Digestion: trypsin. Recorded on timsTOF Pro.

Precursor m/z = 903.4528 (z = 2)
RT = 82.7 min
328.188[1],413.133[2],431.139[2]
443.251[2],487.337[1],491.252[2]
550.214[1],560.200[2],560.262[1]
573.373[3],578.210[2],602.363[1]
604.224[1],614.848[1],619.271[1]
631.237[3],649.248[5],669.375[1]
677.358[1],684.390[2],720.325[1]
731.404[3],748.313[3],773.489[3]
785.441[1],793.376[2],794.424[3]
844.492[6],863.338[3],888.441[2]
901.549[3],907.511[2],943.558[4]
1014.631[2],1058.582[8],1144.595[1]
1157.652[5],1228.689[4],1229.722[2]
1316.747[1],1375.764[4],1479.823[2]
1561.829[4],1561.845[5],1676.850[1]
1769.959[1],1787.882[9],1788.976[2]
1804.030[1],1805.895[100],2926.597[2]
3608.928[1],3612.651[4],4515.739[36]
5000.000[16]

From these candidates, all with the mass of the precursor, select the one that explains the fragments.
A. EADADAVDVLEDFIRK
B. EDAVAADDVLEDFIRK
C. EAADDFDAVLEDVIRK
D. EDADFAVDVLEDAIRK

The answer is EDADFAVDVLEDAIRK, option D. Totals of matched b and y ions: 1 for A, 2 for B, 3 for C and 17 for D.

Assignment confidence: very strong, 99%
What each peak is: 413.13 b4-H2O+, 431.14 b4+, 487.34 y4+, 550.21 a5+, 560.20 b5-H2O+, 578.21 b5+, 602.36 y5+, 614.85 y11++, 631.24 b6-H2O+, 649.25 b6+, 720.33 a7+, 731.40 y6+, 748.31 b7+, 844.49 y7+, 863.34 b8+, 943.56 y8+, 1058.58 y9+, 1157.65 y10+, 1228.69 y11+, 1375.76 y12+, 1561.83 y14+, 1676.85 y15+, 1805.90 p+
Apparently also in the isolation window: EVVYSNTIQSLATIIR [z=2] - 328.19 b3+, 491.25 b4+, 573.37 y5+, 773.49 y7+, 793.38 b7+, 901.55 y8+, 1014.63 y9+, 1229.72 y11+, 1316.75 y12+, 1479.82 y13+